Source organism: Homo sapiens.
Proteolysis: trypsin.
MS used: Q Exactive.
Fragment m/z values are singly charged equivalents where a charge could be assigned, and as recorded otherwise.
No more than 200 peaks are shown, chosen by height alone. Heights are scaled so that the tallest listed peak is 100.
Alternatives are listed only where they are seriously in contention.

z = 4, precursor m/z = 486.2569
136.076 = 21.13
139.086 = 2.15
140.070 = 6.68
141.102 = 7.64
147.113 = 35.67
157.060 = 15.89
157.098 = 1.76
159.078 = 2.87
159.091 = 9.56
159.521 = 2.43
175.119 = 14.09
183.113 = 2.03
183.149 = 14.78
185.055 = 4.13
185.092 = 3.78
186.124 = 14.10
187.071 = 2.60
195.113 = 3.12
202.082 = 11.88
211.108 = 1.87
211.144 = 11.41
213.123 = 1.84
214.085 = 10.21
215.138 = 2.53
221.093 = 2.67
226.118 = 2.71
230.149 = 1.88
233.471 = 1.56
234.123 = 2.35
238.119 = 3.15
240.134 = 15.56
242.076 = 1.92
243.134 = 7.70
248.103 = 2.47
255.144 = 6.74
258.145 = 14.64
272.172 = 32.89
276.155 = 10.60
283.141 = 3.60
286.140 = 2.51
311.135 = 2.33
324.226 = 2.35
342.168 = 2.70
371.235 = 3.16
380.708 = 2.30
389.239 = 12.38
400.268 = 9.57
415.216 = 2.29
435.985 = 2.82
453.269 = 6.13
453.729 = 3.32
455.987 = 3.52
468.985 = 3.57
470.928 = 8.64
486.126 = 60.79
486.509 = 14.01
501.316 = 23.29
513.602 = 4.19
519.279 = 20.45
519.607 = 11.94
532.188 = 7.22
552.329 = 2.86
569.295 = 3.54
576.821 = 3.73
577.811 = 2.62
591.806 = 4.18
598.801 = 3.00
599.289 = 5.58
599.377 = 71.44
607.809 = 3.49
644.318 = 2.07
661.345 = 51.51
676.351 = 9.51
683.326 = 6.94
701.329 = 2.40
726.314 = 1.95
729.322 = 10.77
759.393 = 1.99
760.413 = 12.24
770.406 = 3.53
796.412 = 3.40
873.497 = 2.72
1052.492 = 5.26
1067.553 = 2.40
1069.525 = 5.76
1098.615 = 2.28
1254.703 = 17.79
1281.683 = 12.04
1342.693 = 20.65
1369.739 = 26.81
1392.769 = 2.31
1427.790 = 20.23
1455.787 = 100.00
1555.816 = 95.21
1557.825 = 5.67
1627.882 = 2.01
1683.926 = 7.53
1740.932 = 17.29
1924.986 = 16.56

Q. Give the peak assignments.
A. [(175.119, "y1 +R"), (272.172, "y2 +P"), (400.268, "y3 +K"), (501.316, "y4 +T"), (661.345, "y5 +C[Carbamidomethyl]"), (760.413, "y6 +V"), (380.708, "y6^2"), (873.497, "y7 +I"), (1098.615, "y9 +PQ"), (1254.703, "y10 +R"), (1369.739, "y11 +D"), (1555.816, "y12 +W"), (519.279, "y12^3"), (1683.926, "y13 +K"), (1740.932, "y14 +G"), (202.082, "b2 +SN"), (1069.525, "b9"), (591.806, "b10^2 +I"), (1281.683, "b11 +V"), (255.144, "y2-17"), (644.318, "y5-17"), (185.055, "b2-17"), (242.076, "b3-17"), (1052.492, "b9-17"), (159.091, "W immonium")]

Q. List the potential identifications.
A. SNGKWDRPQIVC[Carbamidomethyl]TKPR, probability 99%

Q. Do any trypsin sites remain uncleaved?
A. 1 in total, after K4.